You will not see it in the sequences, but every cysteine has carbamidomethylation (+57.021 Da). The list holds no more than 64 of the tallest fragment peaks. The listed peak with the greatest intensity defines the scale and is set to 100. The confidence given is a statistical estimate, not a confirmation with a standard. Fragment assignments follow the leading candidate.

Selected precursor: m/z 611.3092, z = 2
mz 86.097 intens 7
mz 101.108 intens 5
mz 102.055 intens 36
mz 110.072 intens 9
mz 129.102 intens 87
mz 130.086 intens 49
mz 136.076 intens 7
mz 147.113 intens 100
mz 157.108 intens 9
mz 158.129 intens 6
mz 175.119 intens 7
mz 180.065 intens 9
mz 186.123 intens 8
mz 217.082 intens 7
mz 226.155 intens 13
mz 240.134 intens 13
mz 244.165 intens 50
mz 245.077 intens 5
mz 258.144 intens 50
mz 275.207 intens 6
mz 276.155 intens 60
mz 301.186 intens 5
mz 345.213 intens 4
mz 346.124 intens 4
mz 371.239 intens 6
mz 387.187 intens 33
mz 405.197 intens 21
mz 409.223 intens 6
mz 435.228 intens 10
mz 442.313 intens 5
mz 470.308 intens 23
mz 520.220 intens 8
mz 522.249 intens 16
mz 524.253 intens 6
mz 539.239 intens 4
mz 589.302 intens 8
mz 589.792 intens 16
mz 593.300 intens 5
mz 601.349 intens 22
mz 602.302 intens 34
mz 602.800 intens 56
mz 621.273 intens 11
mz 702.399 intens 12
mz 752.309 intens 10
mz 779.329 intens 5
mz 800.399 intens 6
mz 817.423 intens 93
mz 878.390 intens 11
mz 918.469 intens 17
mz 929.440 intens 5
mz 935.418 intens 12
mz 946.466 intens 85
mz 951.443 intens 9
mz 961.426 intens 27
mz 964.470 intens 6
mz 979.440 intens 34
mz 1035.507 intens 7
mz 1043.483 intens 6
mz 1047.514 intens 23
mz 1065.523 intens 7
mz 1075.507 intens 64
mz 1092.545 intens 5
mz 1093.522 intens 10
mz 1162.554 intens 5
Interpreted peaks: {"147.113": "y1 +K", "276.155": "y2 +E", "405.197": "y3 +E", "520.220": "y4 +D", "621.273": "y5 +T", "752.309": "y6 +M", "964.470": "y8 +LV", "1065.523": "y9 +T", "371.239": "b3 +RTL", "470.308": "b4 +V", "601.349": "b5 +M", "702.399": "b6 +T", "817.423": "b7 +D", "946.466": "b8 +E", "1075.507": "b9 +E", "129.102": "y1-H2O", "130.086": "y1-NH3", "258.144": "y2-H2O", "387.187": "y3-H2O", "524.253": "y9-H2O++", "800.399": "b7-NH3", "929.440": "b8-NH3", "442.313": "a4", "918.469": "a8", "1047.514": "a9", "602.302": "prec-H2O++", "602.800": "prec-NH3++", "217.082": "int(TD)", "245.077": "int(DE)", "346.124": "int(TDE)", "86.097": "imm L/I", "101.108": "imm K", "102.055": "imm E"}
Best match: RTLVMTDEEK 99%
Mods: none
Chemical formula: C50H88N14O19S
Cleavages seen: 9 of 9
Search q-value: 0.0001
Residues the ladder does not order: none

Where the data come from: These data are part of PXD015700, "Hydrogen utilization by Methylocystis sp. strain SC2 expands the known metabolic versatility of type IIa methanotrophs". The sample was sourced from Methylocystis hydrogenophila. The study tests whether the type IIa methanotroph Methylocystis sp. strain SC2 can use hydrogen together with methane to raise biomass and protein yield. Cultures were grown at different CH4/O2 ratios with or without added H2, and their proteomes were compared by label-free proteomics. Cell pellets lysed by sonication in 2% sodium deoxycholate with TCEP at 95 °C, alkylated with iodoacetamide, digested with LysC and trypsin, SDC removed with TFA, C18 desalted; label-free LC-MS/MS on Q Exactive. Recorded for this sample: strain: SC2; material: cells. Digestion protease: trypsin. For these measurements the instrument was Q Exactive.